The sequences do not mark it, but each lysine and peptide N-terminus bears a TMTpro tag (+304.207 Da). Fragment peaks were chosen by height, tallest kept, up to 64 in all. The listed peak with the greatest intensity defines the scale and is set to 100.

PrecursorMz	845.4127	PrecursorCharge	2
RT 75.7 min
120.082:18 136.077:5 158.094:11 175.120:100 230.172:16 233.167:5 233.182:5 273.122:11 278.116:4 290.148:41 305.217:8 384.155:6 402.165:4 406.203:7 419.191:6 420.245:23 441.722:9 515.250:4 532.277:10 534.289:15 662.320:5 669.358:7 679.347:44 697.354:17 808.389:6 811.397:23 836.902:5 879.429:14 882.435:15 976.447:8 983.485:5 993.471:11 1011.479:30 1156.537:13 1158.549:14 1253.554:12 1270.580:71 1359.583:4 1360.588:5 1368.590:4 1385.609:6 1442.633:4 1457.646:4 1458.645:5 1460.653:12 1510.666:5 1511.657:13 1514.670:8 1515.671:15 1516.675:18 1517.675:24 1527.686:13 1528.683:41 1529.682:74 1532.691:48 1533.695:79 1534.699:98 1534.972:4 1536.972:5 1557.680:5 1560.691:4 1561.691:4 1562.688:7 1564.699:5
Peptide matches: {"DNYNAEFLEDR": "99%"}
Mods: only the fixed ones; Theoretical neutral mass: 1688.7967 Da; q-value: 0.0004; From protein: Sorting nexin-16 (Snx16, Q8C080); Position in protein: 174-184; Taxon: Mus musculus; Precursor neutral mass: 1688.811 Da; Order taken from the database: none
Peak labels: imm F = 120.082, imm Y = 136.077, y1-NH3 = 158.094, y1 = 175.120, y2-NH3 = 273.122, NY internal = 278.116, y2 = 290.148, tag ion = 305.217, y3-NH3 = 402.165, y3 = 419.191, b1 = 420.245, y4-NH3 = 515.250, y4 = 532.277, b2 = 534.289, y5-NH3 = 662.320, a3 = 669.358, y5 = 679.347, b3 = 697.354, y6 = 808.389, b4 = 811.397, prec-NH3++ = 836.902, y7 = 879.429, b5 = 882.435, y8-NH3 = 976.447, a6 = 983.485, y8 = 993.471, b6 = 1011.479, y9 = 1156.537, b7 = 1158.549, y10-NH3 = 1253.554, y10 = 1270.580

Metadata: organism=Mus musculus. Proteins were proteolysed with trypsin. How were the spectra acquired? On Orbitrap Exploris 480, using HCD.